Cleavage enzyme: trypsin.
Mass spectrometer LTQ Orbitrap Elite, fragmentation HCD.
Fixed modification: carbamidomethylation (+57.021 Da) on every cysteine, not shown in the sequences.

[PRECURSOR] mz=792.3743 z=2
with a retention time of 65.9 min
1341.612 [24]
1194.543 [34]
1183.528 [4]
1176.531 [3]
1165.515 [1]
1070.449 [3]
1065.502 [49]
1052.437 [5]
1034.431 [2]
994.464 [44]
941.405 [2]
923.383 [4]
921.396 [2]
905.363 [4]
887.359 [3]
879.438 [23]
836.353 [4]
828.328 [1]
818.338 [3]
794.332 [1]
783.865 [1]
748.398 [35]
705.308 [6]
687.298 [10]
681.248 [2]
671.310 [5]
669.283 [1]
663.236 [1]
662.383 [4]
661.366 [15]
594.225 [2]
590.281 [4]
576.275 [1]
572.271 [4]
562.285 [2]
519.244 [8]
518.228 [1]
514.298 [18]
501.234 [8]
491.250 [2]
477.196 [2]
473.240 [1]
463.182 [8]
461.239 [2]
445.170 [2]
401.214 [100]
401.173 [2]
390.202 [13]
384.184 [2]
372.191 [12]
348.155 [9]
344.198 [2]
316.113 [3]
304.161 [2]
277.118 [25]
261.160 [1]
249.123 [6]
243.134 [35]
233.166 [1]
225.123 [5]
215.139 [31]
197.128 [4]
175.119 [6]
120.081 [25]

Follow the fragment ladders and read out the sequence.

Converting the precursor at m/z 792.3743 (2+) to neutral mass gives 1582.734 Da.

Take water plus a proton (19.018) as the start and read the y series from the C-terminus:
y1 175.119: +156.101 = R
y2 304.161: +129.042 = E
y3 401.214: +97.053 = P
y4 514.298: +113.084 = L/I
y5 661.366: +147.068 = F
y6 748.398: +87.032 = S
y7 879.438: +131.040 = M
y8 994.464: +115.026 = D
y9 1065.502: +71.038 = A
y10 1194.543: +129.041 = E
y11 1341.612: +147.069 = F
Subtract the last y ion from the whole peptide (MH+): 242.13 = perhaps E + L/I, or K + N (order unknown)

The b series goes from the N-terminus, and its starting value is a proton (1.007):
b2 243.134: +242.127 = perhaps E + L/I, or K + N (order unknown)
b3 390.202: +147.068 = F
b4 519.244: +129.042 = E
b5 590.281: +71.037 = A
b6 705.308: +115.027 = D
b7 836.353: +131.045 = M
b8 923.383: +87.030 = S
b9 1070.449: +147.066 = F
b10 1183.528: +113.079 = L/I
Step from the final b ion to the whole peptide (MH+ - H2O): 382.20 = an unassigned stretch

Putting the steps together: <242.127>FEADMSFLPER. This is not a full sequence. Any L could be I.

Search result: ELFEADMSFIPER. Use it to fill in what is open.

The gap of 242.127 is EL, calculated 242.127.
Whole peptide: calculated 1582.734 Da, measured 1582.734.

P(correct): 99%
Assignments: 120.081 (Imm-F) | 175.119 (y1) | 215.139 (a2) | 225.123 (b2-18) | 233.166 (int LF-28) | 243.134 (b2) | 249.123 (int FE-28) | 261.160 (int LF) | 277.118 (int FE) | 304.161 (y2) | 316.113 (int EAD) | 348.155 (int FEA) | 372.191 (b3-18) | 384.184 (y3-17) | 390.202 (b3) | 401.214 (y3) | 461.239 (int LFEA) | 463.182 (int FEAD) | 491.250 (a4) | 501.234 (b4-18) | 514.298 (y4) | 519.244 (b4) | 562.285 (a5) | 572.271 (b5-18) | 590.281 (b5) | 661.366 (y5) | 671.310 (y11^2+) | 687.298 (b6-18) | 705.308 (b6) | 748.398 (y6) | 783.865 (parent-17^2+) | 818.338 (b7-18) | 836.353 (b7) | 879.438 (y7) | 905.363 (b8-18) | 923.383 (b8) | 994.464 (y8) | 1052.437 (b9-18) | 1065.502 (y9) | 1070.449 (b9) | 1165.515 (b10-18) | 1176.531 (y10-18) | 1183.528 (b10) | 1194.543 (y10) | 1341.612 (y11)